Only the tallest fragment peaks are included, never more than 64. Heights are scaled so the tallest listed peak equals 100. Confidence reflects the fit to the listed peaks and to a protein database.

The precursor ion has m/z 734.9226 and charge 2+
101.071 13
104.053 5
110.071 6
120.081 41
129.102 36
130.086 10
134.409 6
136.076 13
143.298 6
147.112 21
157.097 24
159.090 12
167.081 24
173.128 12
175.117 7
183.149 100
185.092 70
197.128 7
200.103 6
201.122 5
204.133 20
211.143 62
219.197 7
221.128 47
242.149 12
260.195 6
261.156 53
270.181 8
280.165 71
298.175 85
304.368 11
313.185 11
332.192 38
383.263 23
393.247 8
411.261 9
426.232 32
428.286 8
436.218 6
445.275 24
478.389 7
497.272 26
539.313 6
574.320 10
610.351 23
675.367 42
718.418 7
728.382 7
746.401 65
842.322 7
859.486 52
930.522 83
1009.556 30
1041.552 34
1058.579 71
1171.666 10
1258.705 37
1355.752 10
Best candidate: IPSIQALATELAGGK, 0.99
Modifications: none | Formula: C65H113N17O21 | Explained intensity: 84% | Bonds covered: 14 of 14 | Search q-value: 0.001 | Protein match: Uncharacterized protein (PCOR1329_LOCUS51729, A0ABN9UVS5) | Protein positions: 968-982 | Order not fixed by the main ion series: none
Interpreted peaks: imm. Q 101.071, y1-H2O 129.102, y1-NH3 130.086, y1 147.112, internal PS-CO 157.097, internal PS-H2O 167.081, internal SI-CO 173.128, a2 183.149, internal PS 185.092, internal QA 200.103, internal SI 201.122, y2 204.133, b2 211.143, internal IQ 242.149, y3 261.156, a3 270.181, b3-H2O 280.165, b3 298.175, internal IQA 313.185, y4 332.192, a4 383.263, b4-H2O 393.247, b4 411.261, internal PSIQ 426.232, y5 445.275, internal PSIQA 497.272, b5 539.313, y6 574.320, b6 610.351, y7 675.367, y8 746.401, y9 859.486, y10 930.522, y11-NH3 1041.552, y11 1058.579, y12 1171.666, y13 1258.705, y14 1355.752

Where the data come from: Origin (species): Prorocentrum donghaiense. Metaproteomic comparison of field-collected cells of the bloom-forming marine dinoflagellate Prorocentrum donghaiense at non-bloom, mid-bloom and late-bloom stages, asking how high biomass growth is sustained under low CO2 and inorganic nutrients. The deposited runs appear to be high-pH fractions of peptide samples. Sample conditions: material: cells (field phytoplankton); setting: coastal sea, dinoflagellate bloom area; extract: tryptic peptides, high-pH reversed-phase fraction. The proteins had been digested by trypsin. Data were collected with HCD fragmentation on Q Exactive HF.